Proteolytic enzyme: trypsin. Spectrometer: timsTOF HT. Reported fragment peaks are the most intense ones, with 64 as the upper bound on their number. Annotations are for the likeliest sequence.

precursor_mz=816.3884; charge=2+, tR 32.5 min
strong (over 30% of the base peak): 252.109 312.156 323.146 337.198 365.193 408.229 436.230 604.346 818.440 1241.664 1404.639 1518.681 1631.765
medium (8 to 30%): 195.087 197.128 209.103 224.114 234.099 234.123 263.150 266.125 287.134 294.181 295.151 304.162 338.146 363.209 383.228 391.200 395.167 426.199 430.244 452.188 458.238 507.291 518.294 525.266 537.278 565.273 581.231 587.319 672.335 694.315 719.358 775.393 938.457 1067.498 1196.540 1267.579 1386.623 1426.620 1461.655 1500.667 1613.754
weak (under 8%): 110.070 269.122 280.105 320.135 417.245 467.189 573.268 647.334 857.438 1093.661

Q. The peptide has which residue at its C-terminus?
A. The residue is arginine (R).

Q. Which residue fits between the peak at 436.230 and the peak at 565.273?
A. The gap equals 129.043 and corresponds to glutamate (E), which has a residue mass of 129.043.

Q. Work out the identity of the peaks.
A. y2 = 304.162; y3 = 417.245; y4 = 518.294; y5 = 647.334; y7 = 775.393; y8 = 938.457; y9 = 1067.498; y10 = 1196.540; y11 = 1267.579; y12 = 1404.639; y13 = 1461.655; y14 = 1518.681; b4 = 365.193; b5 = 436.230; b6 = 565.273; b7 = 694.315; y2-NH3 = 287.134; y12-H2O = 1386.623; y14-H2O = 1500.667; a4 = 337.198; a6 = 537.278; precursor = 1631.765; internal GGH = 252.109; internal GHA = 266.125; internal HAE-H2O = 320.135; internal GGHA = 323.146; internal HAE = 338.146; internal GHAE = 395.167; internal HAEE = 467.189; immonium H = 110.070

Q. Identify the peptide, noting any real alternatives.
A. IGGHAEEYGAETLER
ID confidence: secure, 99%

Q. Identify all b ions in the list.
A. b4, b5, b6 and b7.

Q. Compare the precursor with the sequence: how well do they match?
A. That is an error of +2.2 ppm, since the calculated m/z is 816.3866.

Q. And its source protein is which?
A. Hemoglobin subunit alpha-A (A0A8B9IH73, Anser cygnoides), residues 18 to 32 (other genes whose proteins hold it: 1).